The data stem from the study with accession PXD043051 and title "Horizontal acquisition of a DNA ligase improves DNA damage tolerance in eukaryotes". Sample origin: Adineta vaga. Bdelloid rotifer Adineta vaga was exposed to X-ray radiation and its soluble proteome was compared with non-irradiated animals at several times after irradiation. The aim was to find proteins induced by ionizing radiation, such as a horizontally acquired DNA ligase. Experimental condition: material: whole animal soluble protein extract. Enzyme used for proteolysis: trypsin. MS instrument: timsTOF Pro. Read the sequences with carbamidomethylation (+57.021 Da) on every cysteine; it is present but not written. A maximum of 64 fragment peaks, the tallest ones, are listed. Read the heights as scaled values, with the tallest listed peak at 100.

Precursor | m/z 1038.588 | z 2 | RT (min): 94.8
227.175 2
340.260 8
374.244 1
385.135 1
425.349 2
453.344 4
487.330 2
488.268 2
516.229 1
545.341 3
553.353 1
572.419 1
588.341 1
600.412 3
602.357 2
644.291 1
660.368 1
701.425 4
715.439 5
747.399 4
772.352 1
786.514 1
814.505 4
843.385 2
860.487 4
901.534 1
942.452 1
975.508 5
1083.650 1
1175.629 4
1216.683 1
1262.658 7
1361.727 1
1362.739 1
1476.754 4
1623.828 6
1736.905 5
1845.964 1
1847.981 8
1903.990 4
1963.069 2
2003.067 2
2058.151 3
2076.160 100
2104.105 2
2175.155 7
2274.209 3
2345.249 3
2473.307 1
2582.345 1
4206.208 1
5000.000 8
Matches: {"ILLLFDVSSLDISDELKR": 0.99}
Elemental formula: C94H158N22O30; Matched intensity: 75%; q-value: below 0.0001; Measured neutral mass: 2075.161 Da; Stretches of unproven order: S9-L10, E15-R18
Ion assignments:
  545.341 y4
  660.368 y5
  747.399 y6
  860.487 y7
  975.508 y8
  1175.629 y10
  1262.658 y11
  1361.727 y12
  1476.754 y13
  1623.828 y14
  1736.905 y15
  1963.069 y17
  227.175 b2
  340.260 b3
  453.344 b4
  600.412 b5
  715.439 b6
  814.505 b7
  901.534 b8
  1216.683 b11
  1083.650 b10-H2O
  425.349 a4
  572.419 a5
  786.514 a7
  2076.160 precursor
  374.244 int. LLF
  487.330 int. LLLF
  1362.739 y12 13C
Probably co-isolated: DESALQQAVATVGPISVAIDAGHTSFQLYK, charge 3, m/z 1039.54; its peaks: b5 516.229, b6 644.291, b7 772.352, b8 843.385, b9 942.452, y18 1903.990, y19 2003.067, y20 2104.105, y21 2175.155, y22 2274.209, y23 2345.249, y24 2473.307